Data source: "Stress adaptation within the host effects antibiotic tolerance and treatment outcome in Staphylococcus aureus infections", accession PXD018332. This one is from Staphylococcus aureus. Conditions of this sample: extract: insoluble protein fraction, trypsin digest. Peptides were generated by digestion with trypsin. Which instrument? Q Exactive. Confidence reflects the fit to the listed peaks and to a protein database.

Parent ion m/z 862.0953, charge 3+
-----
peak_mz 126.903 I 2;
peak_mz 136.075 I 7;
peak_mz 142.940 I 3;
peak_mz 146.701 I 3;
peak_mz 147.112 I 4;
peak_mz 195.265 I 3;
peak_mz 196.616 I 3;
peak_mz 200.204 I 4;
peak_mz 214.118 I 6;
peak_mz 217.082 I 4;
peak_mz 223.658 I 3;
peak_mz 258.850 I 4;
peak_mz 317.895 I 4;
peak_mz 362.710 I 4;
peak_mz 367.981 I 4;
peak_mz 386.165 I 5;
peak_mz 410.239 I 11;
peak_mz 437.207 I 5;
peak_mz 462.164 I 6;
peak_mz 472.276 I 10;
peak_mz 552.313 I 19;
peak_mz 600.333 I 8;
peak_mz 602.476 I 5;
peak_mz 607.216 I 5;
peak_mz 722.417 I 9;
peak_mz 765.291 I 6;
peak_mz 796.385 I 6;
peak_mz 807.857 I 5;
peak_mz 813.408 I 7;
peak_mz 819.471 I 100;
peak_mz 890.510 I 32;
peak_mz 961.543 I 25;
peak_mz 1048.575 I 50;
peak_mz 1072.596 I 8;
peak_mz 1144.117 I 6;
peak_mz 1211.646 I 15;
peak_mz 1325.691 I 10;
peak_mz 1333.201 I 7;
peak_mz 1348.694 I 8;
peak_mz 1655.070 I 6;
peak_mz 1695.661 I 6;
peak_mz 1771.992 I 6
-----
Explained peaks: 552.313 y4, 722.417 y6, 819.471 y7, 410.239 y7++, 890.510 y8, 961.543 y9, 1048.575 y10, 1211.646 y11, 1325.691 y12, 214.118 b2, 813.408 b8, 796.385 b8-NH3, 217.082 int. SE, 462.164 int. SEMN, 136.075 imm(Y)
Shortlist:
- VNNDGSILVSEMNYSAAPGILTYR | 0.90
Elemental formula: C112H178N30O38S
Calculated monoisotopic mass: 2583.2639 Da
Precursor mass error: +0.1 ppm
Share of listed intensity explained: 69%
Cleavages seen: 10 of 23
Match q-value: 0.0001
Precursor neutral mass: 2583.264 Da
Order not shown by the fragments: V1-N2, N3-L8, V9-M12, G19-I20, L21-R24